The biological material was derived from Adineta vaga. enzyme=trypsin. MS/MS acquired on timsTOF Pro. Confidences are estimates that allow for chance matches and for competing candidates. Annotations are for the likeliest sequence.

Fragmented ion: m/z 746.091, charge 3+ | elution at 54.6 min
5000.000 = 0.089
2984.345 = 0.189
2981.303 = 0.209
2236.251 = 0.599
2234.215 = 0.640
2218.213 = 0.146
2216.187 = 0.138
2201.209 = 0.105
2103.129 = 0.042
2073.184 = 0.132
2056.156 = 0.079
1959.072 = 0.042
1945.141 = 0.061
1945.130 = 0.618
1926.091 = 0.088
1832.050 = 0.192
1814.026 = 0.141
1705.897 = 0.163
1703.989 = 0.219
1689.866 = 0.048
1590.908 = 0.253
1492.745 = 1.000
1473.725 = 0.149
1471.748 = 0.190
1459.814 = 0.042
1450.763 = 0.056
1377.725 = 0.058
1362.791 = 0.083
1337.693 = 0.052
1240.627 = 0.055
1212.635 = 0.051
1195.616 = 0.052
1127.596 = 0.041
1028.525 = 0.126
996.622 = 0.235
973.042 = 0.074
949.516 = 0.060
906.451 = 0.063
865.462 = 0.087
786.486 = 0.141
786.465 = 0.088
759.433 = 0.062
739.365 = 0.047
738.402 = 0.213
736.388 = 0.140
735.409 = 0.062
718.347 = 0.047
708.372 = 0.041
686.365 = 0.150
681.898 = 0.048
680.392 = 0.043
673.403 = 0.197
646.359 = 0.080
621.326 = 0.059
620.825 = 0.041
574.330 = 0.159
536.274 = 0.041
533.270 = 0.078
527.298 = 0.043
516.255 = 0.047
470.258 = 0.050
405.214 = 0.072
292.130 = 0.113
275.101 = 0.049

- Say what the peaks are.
  b2-NH3 275.101; b2 292.130; b3 405.214; b4-NH3 516.255; b4 533.270; y5 574.330; b10(2+) 620.825; b10(2+)+i 621.326; b5 646.359; y6 673.403; y12(2+) 681.898; b6 759.433; y7 786.486; y9 996.622; a10 1212.635; b10 1240.627; b11 1337.693; y12 1362.791; b12 1450.763; y13-H2O 1459.814; y14 1590.908; y15 1703.989; y16-H2O 1814.026; y16 1832.050; y17 1945.130; y18-NH3 2056.156; y18 2073.184; precursor 2236.251

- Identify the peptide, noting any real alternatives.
  YQLQIIDHTQPLLVSKPSR [almost certain, 99%]